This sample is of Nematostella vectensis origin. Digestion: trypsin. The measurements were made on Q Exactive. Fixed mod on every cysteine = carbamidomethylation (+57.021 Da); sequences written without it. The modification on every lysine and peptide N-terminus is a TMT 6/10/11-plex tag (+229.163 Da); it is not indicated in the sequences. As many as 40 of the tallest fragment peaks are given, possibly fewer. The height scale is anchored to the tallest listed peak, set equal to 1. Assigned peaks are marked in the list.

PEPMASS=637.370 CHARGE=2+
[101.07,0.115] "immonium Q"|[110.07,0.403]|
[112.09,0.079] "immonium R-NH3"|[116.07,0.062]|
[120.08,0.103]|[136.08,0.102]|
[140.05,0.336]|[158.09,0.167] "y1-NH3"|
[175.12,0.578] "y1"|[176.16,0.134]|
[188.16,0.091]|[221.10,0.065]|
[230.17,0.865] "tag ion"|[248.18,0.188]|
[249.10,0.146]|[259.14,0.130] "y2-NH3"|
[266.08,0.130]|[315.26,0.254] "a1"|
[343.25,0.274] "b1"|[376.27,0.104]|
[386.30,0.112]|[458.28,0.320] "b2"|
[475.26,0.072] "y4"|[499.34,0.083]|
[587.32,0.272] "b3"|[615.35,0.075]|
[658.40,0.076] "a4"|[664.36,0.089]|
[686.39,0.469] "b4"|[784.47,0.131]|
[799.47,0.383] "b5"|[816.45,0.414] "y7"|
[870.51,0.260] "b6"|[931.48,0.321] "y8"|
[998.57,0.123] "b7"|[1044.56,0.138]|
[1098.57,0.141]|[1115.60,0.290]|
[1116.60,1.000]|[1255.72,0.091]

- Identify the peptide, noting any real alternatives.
  1. IDEVLAQTR (firm)

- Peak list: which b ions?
  b1, b2, b3, b4, b5, b6 and b7.

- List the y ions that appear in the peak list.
  y1, y4, y7 and y8.

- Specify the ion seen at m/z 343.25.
  m/z: 343.25 | Ion: b1 | Description: the first residue (I), charge 1+